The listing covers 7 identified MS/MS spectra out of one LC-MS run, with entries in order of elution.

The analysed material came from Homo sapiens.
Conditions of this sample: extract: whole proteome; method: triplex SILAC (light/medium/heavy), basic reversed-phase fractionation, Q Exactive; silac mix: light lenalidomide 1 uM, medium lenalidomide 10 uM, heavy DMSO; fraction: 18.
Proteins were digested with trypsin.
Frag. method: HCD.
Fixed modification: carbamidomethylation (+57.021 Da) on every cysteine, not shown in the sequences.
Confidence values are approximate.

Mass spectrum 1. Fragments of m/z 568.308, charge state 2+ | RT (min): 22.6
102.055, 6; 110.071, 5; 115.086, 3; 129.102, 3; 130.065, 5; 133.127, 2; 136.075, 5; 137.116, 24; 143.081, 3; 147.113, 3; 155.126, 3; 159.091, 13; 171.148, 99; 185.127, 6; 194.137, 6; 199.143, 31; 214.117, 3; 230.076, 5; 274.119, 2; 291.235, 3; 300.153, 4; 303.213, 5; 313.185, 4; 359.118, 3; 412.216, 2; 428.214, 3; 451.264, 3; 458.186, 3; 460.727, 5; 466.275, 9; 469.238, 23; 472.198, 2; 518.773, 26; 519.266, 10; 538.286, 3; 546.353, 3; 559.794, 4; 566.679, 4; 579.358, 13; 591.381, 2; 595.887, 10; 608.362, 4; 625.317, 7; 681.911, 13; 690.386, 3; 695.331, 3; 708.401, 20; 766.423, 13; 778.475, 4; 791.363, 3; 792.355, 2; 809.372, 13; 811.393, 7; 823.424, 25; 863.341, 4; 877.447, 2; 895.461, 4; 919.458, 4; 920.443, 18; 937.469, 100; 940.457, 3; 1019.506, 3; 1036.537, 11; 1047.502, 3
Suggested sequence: VVNDELYRK
P(correct): 99%
Protein: Type II inositol 1,4,5-trisphosphate 5-phosphatase (INPP5B, P32019)
Peak identities: y1 +K 147.11; y2 +R 303.21; y3 +Y 466.28; y4 +L 579.36; y5 +E 708.40; y6 +D 823.42; y6++ 412.22; y7 +N 937.47; y7++ 469.24; y8 +V 1036.54; y8++ 518.77; b2 +VV 199.14; b3 +N 313.19; b4 +D 428.21; y1-H2O 129.10; y5-H2O 690.39; y7-H2O 919.46; y7-NH3 920.44; y7-NH3++ 460.73; y8-NH3 1019.51; a2 171.15; precursor-NH3++ 559.79; int. VN 214.12; int. ND 230.08; int. NDE 359.12; int. VNDE 458.19; int. NDEL 472.20; E immonium 102.06; Y immonium 136.08

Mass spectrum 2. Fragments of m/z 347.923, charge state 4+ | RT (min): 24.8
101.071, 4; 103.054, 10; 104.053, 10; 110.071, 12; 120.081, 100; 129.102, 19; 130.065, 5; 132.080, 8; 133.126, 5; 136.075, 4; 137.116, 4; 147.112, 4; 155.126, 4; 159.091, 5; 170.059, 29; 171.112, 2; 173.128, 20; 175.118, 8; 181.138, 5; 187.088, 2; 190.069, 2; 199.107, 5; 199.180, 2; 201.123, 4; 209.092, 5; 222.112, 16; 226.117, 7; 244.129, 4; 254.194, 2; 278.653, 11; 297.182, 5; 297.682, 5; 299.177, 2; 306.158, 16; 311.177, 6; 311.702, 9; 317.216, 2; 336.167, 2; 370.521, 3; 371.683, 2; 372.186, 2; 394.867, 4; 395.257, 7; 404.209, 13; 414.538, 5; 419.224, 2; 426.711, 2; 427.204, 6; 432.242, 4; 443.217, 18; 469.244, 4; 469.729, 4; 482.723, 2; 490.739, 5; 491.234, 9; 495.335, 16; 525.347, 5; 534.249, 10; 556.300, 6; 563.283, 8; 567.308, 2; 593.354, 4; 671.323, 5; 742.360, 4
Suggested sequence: FDKQQADLHMR
P(correct): 99%
Protein: AF4/FMR2 family member 1 (AFF1, P51825)
Peak identities: y1 +R 175.12; y2 +M 306.16; y3 +H 443.22; y3++ 222.11; y4 +L 556.30; y4++ 278.65; y5 +D 671.32; y5++ 336.17; y6 +A 742.36; y6++ 371.68; y10+++ 414.54; y7-H2O++ 426.71; y7-NH3++ 427.20; y8-H2O++ 490.74; y8-NH3++ 491.23; int. DK 244.13; int. DKQ 372.19; Q immonium 101.07; M immonium 104.05; H immonium 110.07; F immonium 120.08

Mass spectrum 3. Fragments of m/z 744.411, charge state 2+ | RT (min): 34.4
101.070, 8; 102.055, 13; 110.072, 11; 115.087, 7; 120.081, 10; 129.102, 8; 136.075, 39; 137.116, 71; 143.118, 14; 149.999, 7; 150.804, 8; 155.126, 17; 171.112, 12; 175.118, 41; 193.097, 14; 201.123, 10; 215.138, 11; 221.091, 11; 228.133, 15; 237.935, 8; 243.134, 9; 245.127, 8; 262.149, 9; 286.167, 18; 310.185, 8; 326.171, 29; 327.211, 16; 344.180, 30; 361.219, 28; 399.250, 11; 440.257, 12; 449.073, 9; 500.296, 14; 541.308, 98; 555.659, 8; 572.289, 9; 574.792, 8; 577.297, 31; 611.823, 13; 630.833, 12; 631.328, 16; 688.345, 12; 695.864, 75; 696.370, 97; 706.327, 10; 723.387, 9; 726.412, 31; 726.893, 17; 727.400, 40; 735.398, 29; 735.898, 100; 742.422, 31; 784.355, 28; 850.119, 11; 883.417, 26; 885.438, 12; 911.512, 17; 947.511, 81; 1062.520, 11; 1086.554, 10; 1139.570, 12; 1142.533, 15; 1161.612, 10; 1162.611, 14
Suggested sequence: AVRVDKLESEVSR
P(correct): 99%
Protein: Girdin (CCDC88A, Q3V6T2)
Peak identities: y1 +R 175.12; y2 +S 262.15; y3 +V 361.22; y5 +SE 577.30; y6 +E 706.33; y8 +KL 947.51; y10 +VD 1161.61; b2 +AV 171.11; b3 +R 327.21; b5 +VD 541.31; y2-NH3 245.13; b3-NH3 310.19; a2 143.12; precursor-H2O++ 735.40; precursor-NH3++ 735.90; E immonium 102.06; y10 isotope 1162.61

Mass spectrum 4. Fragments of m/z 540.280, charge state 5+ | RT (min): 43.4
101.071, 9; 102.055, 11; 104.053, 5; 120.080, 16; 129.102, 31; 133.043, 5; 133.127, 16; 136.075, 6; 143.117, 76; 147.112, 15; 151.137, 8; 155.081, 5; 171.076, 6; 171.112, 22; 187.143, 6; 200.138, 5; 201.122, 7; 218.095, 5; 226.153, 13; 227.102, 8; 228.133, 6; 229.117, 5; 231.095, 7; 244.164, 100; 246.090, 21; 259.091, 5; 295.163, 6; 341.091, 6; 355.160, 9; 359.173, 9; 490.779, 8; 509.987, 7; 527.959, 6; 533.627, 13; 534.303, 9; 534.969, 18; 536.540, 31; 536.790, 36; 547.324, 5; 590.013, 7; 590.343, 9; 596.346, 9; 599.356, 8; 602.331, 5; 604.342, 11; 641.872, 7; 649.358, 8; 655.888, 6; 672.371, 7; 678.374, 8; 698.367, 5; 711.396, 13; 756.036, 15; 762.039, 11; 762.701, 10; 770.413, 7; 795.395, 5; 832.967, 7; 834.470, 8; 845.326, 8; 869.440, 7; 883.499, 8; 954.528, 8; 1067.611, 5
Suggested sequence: AVEEEDKMTPEQLAIKNVGKQDPK
P(correct): 90%
Protein: 26S proteasome non-ATPase regulatory subunit 14 (PSMD14, O00487)
Peak identities: y1 +K 147.11; y2 +P 244.16; y6 672.37; y11++ 599.36; y12++ +L 655.89; y15++ +PEQ 832.97; y16++ +T 883.50; b2 +AV 171.11; y1-H2O 129.10; y2-H2O 226.15; y11-H2O++ 590.34; y13-NH3++ 711.40; a2 143.12; int. PEQ 355.16; Q immonium 101.07; E immonium 102.06; M immonium 104.05

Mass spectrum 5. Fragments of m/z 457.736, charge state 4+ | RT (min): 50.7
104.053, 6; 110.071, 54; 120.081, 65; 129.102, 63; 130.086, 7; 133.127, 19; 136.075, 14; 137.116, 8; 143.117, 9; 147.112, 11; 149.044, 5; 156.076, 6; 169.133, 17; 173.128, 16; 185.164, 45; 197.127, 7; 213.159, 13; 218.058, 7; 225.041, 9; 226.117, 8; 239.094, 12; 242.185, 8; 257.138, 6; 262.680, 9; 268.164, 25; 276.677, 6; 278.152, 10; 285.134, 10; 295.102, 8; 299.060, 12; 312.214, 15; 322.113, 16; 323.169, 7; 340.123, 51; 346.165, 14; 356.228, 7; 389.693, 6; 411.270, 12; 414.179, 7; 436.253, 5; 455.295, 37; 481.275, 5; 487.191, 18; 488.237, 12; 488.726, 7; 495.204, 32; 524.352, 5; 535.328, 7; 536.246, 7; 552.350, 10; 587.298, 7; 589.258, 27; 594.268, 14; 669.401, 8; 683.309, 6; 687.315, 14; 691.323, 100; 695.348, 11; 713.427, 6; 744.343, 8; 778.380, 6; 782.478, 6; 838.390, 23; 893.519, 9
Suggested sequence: VIKNPVSDHFPVGCMK
P(correct): 99%
Protein: Ribosomal RNA small subunit methyltransferase NEP1 (EMG1, Q92979)
Peak identities: y1 +K 147.11; y2 +M 278.15; y4 +GC 495.20; y5 +V 594.27; y6 +P 691.32; y6++ 346.17; y7 +F 838.39; y10++ +SDH 589.26; y12++ +PV 687.32; y13++ +N 744.34; b2 +VI 213.16; b4 +KN 455.30; b5 +P 552.35; b5++ 276.68; y1-H2O 129.10; y1-NH3 130.09; b5-NH3 535.33; b5-NH3++ 268.16; a2 185.16; a5 524.35; int. PV-CO 169.13; int. PV 197.13; int. GC 218.06; int. IK 242.19; int. HF-CO 257.14; int. HF 285.13; int. SDH-H2O 322.11; int. SDH 340.12; int. IKN 356.23; int. PVGC 414.18; int. SDHF 487.19; int. PVSDH 536.25; int. PVSDHF 683.31; M immonium 104.05; H immonium 110.07; F immonium 120.08

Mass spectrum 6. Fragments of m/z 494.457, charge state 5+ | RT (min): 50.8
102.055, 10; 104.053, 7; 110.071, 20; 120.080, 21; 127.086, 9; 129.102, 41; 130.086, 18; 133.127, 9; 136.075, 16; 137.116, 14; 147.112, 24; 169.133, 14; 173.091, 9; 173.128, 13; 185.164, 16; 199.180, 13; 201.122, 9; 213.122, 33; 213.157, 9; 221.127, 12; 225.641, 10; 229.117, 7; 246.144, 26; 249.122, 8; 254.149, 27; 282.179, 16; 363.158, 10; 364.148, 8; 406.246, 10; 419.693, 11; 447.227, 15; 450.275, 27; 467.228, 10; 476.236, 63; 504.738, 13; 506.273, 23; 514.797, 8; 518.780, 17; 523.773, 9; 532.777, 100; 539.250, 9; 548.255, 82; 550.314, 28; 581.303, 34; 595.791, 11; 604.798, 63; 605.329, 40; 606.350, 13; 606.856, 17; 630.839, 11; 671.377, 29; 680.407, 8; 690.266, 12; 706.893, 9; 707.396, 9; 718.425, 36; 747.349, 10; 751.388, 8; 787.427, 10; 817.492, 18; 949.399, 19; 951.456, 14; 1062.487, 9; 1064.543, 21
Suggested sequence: LLHSFHSELPVLSDSERDMKK
P(correct): 90%
Protein: Nuclear pore complex protein Nup88 (NUP88, Q99567)
Peak identities: y1 +K 147.11; y3 +MK 406.25; y7++ 447.23; y8++ +D 504.74; y9++ +S 548.26; y10++ +L 604.80; b8 951.46; b8++ 476.24; b9 +L 1064.54; b9++ 532.78; b10++ +P 581.30; b11++ +V 630.84; y1-H2O 129.10; y1-NH3 130.09; y9-H2O++ 539.25; y10-H2O++ 595.79; b8-H2O++ 467.23; b9-H2O++ 523.77; a2 199.18; int. LS-CO 173.13; int. VL-CO 185.16; int. LS 201.12; int. VL 213.16; E immonium 102.06; M immonium 104.05; H immonium 110.07; F immonium 120.08

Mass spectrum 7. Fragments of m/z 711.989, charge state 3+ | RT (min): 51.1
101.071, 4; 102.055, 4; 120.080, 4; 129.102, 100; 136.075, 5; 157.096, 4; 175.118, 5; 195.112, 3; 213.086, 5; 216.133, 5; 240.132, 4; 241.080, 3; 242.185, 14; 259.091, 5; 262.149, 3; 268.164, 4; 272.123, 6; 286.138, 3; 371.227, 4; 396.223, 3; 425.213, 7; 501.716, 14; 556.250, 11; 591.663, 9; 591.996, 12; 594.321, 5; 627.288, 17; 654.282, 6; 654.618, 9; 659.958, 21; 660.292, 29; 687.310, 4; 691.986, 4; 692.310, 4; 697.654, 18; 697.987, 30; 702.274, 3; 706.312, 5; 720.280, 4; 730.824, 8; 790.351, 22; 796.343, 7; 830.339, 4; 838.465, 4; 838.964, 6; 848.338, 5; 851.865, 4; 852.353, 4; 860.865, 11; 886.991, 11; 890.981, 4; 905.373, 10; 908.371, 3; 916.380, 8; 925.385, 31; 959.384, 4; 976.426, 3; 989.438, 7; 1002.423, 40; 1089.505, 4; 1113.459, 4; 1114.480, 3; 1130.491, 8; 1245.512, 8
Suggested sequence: (carb)-IKEEMSKDQPDYAMYSR
P(correct): 99%
Protein: Dedicator of cytokinesis protein 2 (DOCK2, Q92608)
Peak identities: y1 +R 175.12; y2 +S 262.15; y3 +Y 425.21; y4 +M 556.25; y5 +A 627.29; y6 +Y 790.35; y7 +D 905.37; y8 +P 1002.42; y8++ 501.72; y9 +Q 1130.49; y10 +D 1245.51; y11++ +K 687.31; y12++ +S 730.82; y13++ +M 796.34; y14++ +E 860.87; y15++ +E 925.39; y16++ +K 989.44; y16+++ 659.96; b1 +(carb)-I 157.10; y9-NH3 1113.46; y14-H2O++ 851.87; y14-NH3++ 852.35; y15-H2O++ 916.38; b2-NH3 268.16; b3-H2O 396.22; a1 129.10; precursor-NH3+++ 706.31; int. PD 213.09; int. SK 216.13; int. EE-H2O 241.08; int. EE 259.09; Q immonium 101.07; E immonium 102.06; Y immonium 136.08; y16+++ isotope 660.29